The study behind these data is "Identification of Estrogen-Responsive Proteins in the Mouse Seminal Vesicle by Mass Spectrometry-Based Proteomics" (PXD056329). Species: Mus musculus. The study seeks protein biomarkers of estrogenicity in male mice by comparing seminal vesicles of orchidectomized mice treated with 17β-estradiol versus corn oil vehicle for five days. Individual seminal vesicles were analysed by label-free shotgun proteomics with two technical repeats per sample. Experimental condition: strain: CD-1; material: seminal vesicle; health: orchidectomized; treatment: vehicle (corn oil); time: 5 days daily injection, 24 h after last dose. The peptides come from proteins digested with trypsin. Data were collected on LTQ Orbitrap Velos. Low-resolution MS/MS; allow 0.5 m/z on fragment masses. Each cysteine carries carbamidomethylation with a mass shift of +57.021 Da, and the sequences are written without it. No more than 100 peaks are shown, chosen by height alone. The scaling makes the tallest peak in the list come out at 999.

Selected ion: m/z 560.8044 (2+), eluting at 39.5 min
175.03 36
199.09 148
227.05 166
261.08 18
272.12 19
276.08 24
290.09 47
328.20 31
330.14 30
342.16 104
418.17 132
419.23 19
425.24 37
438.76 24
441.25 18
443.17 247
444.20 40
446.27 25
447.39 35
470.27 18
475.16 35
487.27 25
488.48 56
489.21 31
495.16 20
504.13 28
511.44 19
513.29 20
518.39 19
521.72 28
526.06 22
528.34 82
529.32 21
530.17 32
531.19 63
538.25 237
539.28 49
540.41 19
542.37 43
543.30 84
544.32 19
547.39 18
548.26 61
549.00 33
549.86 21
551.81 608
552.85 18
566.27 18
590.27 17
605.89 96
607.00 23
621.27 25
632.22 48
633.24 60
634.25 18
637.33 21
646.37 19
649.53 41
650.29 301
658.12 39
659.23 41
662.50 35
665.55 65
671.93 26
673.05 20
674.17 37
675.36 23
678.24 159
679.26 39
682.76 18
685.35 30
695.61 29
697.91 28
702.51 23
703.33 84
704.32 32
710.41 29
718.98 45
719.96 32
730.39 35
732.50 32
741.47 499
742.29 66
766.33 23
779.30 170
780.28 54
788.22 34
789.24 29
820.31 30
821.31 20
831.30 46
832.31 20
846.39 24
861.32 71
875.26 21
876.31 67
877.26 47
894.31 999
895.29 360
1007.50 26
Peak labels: 175.03 (y1); 290.09 (y2); 418.17 (y3); 678.24 (y5); 779.30 (y6); 894.31 (y7); 1007.50 (y8); 227.05 (b2); 342.16 (b3); 443.17 (b4); 703.33 (b6); 831.30 (b7); 876.31 (y7-H2O); 425.24 (b4-H2O); 538.25 (b5-H2O); 685.35 (b6-H2O); 199.09 (a2); 528.34 (a5); 551.81 (parent-H2O++); 419.23 (y3 M+1); 444.20 (b4 M+1); 539.28 (b5-H2O M+1); 679.26 (y5 M+1); 704.32 (b6 M+1); 780.28 (y6 M+1); 832.31 (b7 M+1); 895.29 (y7 M+1)
Sequence: IIDTLFQDR 0.99
Modifications: none
Elemental formula: C50H81N13O16
Theoretical neutral mass: 1119.5924 Da
Explained intensity: 57%
Taxon: Mus musculus
Precursor neutral mass: 1119.594 Da
Specificity: one end was not made by the enzyme
Stretches of unproven order: L5-F6